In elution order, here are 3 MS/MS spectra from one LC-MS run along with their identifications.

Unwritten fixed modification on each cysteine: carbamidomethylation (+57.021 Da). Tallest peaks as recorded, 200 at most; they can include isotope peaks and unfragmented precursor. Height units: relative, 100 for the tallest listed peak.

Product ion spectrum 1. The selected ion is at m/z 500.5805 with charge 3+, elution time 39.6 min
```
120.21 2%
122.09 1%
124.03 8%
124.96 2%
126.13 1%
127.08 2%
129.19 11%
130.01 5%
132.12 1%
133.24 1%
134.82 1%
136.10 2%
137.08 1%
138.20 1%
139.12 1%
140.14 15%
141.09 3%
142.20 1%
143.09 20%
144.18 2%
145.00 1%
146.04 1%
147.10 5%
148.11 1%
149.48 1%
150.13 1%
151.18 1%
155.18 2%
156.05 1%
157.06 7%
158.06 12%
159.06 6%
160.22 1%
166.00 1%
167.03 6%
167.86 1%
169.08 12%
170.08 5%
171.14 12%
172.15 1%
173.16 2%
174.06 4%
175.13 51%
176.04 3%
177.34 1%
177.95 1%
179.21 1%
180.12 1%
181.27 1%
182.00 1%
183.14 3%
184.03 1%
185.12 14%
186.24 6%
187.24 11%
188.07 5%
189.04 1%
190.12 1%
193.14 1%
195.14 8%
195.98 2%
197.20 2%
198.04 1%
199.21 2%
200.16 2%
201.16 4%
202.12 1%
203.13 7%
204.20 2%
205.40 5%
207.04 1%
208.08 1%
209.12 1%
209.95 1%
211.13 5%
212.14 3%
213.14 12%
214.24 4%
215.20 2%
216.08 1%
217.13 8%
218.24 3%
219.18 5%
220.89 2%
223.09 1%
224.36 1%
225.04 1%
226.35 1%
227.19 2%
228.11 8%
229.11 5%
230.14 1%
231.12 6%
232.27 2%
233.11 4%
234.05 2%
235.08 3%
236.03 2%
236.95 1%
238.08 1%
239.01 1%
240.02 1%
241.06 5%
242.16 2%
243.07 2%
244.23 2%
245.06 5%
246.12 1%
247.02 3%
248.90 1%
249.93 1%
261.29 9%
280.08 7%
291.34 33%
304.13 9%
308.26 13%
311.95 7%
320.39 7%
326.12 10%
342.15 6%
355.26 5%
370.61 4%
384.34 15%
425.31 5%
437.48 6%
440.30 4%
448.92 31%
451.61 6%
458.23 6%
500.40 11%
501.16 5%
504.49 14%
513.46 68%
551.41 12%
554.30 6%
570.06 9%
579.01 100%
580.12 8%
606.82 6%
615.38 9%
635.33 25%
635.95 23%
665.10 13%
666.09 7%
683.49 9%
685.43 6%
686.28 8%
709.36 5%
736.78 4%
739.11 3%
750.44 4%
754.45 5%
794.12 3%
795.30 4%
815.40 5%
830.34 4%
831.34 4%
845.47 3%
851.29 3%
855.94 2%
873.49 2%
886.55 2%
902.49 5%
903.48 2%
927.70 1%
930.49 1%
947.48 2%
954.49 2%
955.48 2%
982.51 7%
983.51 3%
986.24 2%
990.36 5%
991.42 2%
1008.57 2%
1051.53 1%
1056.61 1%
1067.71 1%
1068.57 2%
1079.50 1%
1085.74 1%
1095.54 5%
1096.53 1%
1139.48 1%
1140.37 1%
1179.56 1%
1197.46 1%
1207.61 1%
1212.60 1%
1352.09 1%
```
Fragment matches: 175.13 y1 +R; 425.31 y3 +LH; 291.34 y4++ +R; 384.34 y6++ +AD; 448.92 y7++ +E; 513.46 y8++ +E; 579.01 y9++ +M; 635.33 y10++ +L; 231.12 b2 +ET; 158.06 y1-NH3; 504.49 y8-H2O++; 570.06 y9-H2O++; 326.12 b3-H2O; 203.13 a2; 213.14 b2-H2O or y3++
Peptide candidates:
1. ETLMEEADRLHR | near certain, 99%
Modified residues: none | Calculated monoisotopic mass: 1498.7198 Da | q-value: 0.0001 | Precursor neutral mass: 1498.720 Da

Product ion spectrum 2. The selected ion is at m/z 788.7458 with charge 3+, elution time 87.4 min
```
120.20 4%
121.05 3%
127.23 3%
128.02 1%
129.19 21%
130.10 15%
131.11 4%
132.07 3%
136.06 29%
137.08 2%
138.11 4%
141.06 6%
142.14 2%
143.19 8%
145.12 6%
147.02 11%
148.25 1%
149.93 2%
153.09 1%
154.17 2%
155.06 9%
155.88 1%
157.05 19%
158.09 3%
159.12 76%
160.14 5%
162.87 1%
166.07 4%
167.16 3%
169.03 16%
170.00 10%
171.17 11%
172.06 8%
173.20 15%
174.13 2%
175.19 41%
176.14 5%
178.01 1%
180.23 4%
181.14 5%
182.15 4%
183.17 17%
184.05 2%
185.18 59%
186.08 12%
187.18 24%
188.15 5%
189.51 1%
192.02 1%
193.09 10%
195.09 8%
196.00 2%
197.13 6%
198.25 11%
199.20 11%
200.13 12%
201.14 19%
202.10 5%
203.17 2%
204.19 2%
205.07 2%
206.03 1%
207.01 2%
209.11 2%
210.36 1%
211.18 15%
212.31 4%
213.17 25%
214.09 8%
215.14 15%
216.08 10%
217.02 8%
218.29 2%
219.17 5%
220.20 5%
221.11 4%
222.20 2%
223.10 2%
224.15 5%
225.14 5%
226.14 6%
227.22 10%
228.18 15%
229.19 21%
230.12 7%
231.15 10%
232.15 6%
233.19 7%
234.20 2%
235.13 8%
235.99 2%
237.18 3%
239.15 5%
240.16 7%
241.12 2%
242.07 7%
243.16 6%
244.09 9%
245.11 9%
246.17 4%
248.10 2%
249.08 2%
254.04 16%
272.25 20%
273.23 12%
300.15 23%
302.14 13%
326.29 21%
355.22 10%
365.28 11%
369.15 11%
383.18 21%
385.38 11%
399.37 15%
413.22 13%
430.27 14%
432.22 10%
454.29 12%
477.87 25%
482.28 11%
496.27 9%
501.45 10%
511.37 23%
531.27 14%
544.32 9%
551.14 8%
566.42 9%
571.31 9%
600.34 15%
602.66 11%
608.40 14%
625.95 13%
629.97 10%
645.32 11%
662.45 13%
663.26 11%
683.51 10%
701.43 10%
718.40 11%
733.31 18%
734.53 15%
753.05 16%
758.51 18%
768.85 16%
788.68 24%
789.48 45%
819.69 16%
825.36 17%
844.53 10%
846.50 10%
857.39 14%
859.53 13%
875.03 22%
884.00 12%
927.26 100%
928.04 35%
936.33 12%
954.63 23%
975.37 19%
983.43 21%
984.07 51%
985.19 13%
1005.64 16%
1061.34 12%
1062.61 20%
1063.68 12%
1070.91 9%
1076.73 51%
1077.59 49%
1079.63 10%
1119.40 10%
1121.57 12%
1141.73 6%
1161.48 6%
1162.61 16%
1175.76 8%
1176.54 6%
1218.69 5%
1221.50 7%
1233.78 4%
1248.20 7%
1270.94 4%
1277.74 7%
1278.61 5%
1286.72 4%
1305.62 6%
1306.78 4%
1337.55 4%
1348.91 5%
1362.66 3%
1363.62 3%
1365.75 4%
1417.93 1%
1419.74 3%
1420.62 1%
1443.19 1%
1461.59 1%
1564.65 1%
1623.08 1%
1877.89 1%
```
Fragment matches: 175.19 y1 +R; 430.27 y3 +VR; 531.27 y4 +T; 511.37 y8++; 768.85 y13++; 819.69 y14++ +T; 927.26 y16++ +SQ; 983.43 y17++ +L; 1076.73 y18++ +W; 213.17 b2 +VI; 399.37 b3 +W; 195.09 b2-H2O; 185.18 a2; 718.40 y12++ or y18+++; 159.12 imm(W)
Peptide candidates:
1. VIWLSQTTLSVDETMETVRR | near certain, 99%
Modified residues: none | Calculated monoisotopic mass: 2363.2155 Da | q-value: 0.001 | Precursor neutral mass: 2363.216 Da

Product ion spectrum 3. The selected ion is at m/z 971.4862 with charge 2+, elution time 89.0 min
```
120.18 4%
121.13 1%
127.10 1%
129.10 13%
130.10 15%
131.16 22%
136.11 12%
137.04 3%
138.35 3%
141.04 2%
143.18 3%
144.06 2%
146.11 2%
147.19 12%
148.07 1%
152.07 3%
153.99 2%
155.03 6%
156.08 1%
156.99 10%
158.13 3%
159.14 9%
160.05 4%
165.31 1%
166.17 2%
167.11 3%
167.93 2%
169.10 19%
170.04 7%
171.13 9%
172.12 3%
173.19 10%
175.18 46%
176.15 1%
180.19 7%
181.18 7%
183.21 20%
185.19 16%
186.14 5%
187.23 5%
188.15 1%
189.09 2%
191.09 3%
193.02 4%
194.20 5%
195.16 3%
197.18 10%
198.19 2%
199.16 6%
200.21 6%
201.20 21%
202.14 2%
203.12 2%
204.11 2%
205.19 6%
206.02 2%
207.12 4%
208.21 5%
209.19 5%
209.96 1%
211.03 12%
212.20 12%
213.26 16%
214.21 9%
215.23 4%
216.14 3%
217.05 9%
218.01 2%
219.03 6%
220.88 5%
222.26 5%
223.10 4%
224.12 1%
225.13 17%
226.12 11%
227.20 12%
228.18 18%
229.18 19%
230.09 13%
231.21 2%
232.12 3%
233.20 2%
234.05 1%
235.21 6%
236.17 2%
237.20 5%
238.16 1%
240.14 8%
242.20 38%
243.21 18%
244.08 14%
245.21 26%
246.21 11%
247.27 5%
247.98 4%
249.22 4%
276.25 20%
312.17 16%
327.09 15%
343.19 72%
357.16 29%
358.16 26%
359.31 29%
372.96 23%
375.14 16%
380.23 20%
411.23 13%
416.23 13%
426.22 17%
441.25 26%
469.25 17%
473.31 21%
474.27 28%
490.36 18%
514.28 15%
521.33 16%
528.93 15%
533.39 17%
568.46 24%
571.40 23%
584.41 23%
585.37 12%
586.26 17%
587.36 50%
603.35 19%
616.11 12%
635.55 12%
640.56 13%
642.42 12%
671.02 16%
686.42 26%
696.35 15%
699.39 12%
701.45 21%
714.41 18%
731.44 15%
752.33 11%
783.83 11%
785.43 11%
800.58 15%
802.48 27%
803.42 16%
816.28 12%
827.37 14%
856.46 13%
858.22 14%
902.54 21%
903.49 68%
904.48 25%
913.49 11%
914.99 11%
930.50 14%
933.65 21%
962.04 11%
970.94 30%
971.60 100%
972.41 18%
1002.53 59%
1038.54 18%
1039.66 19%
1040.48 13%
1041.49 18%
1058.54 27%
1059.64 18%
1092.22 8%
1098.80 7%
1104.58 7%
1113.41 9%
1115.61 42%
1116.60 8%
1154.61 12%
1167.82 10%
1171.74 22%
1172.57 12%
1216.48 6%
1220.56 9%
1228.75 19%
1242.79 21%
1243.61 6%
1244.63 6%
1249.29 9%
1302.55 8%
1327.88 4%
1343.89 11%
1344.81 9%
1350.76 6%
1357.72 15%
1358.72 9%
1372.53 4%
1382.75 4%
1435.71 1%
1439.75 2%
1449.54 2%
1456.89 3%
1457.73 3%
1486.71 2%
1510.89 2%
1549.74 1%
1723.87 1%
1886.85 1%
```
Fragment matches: 147.19 y1 +K; 276.25 y2 +E; 375.14 y3 +V; 490.36 y4 +D; 587.36 y5 +P; 701.45 y6 +N; 816.28 y7 +D; 903.49 y8 +S; 1002.53 y9 +V; 1115.61 y10 +L; 1228.75 y11 +L; 1456.89 y13 +LD; 914.99 y16++ +QDE; 242.20 b2 +LQ; 357.16 b3 +D; 714.41 b6 +ELD; 827.37 b7 +L; 1039.66 b9 +LV; 130.10 y1-NH3; 473.31 y4-NH3; 1439.75 y13-NH3; 225.13 b2-NH3; 469.25 b4-NH3; 696.35 b6-H2O; 1435.71 b13-NH3; 1549.74 b14-H2O; 571.40 a5; 686.42 a6; 904.48 y8 M+1; 1040.48 b9 M+1; 1116.60 y10 M+1; 1457.73 y13 M+1
Peptide candidates:
1. LQDELDLLVSDNPDVEK | near certain, 99%
Modified residues: none | Calculated monoisotopic mass: 1940.9579 Da | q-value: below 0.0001 | Precursor neutral mass: 1940.958 Da

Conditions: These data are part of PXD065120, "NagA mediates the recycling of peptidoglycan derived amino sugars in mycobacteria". This sample is of Mycolicibacterium smegmatis origin. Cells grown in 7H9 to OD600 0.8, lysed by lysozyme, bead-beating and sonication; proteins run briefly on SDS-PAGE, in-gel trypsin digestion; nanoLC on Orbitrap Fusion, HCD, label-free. The sample: material: whole cells; medium: Middlebrook 7H9; time: mid-exponential phase (OD600 0.8); genotype: wild type. Protein digestion was performed with trypsin. Spectrometer: Orbitrap Fusion. Fragment m/z values are accurate only to about 0.5.